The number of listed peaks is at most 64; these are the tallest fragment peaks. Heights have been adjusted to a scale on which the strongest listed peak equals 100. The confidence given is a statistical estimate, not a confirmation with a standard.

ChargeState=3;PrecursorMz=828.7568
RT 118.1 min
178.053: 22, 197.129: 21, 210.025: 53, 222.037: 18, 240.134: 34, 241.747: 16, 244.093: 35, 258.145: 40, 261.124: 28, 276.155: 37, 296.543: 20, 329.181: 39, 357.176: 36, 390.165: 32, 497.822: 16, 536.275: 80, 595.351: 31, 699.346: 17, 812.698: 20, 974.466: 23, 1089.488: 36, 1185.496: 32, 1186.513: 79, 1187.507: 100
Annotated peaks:
a(2): 197.13
y(2)-H2O: 258.15
y(2): 276.16
internal-PYE: 390.17
y(4): 536.28
b(5): 595.35
y(5): 699.35
y(7): 974.47
y(8): 1089.49
First choice: (pyro)-QIEKLPRPEALHDFQYPYEK (strong)
Modifications: cyclisation to pyroglutamate on the N-terminus
Chemical formula: C116H170N28O33
Error: +0.0 ppm
Share of listed intensity explained: 37%
Source protein: Phosphatidylethanolamine-binding protein (LtaPh_3218800, A0A640KQW7)
Position in protein: 105-124
Protein's organism: Leishmania tarentolae
Observed mass: 2483.249 Da
Residues the ladder does not order: Q1-L5, P6-H12, F14-Q15, P17-Y18, E19-K20

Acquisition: Organisms in this study: Leishmania tarentolae and Trypanosoma cruzi cruzi. Proteins were proteolysed with trypsin. Which instrument? Q Exactive.